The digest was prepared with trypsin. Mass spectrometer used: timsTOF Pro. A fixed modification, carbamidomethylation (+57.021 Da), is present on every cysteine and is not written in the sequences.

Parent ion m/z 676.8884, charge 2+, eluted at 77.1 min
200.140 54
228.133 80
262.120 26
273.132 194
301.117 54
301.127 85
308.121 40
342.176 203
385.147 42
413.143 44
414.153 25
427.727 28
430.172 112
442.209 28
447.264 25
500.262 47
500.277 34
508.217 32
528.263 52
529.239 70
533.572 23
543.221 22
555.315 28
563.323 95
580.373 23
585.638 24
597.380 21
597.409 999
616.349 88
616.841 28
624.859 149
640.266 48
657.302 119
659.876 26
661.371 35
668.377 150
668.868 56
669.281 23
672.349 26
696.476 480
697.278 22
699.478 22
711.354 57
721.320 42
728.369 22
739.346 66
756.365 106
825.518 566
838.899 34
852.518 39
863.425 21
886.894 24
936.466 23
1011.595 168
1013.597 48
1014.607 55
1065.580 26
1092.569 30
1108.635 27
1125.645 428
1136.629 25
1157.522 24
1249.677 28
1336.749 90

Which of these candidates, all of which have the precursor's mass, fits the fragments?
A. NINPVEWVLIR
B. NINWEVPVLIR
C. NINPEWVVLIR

Final answer: B, NINWEVPVLIR.

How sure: 99%
Peak labels: {"200.140": "a2", "228.133": "b2", "273.132": "NW-CO internal", "301.127": "NW internal", "342.176": "b3", "430.172": "NWE internal", "500.262": "a4", "528.263": "b4", "529.239": "NWEV internal", "563.323": "y9++", "580.373": "y5-NH3", "597.409": "y5", "640.266": "b5-NH3", "657.302": "b5", "668.377": "p-NH3++", "696.476": "y6", "728.369": "a6", "739.346": "b6-NH3", "756.365": "b6", "825.518": "y7", "1011.595": "y8", "1065.580": "b9", "1108.635": "y9-NH3", "1125.645": "y9"}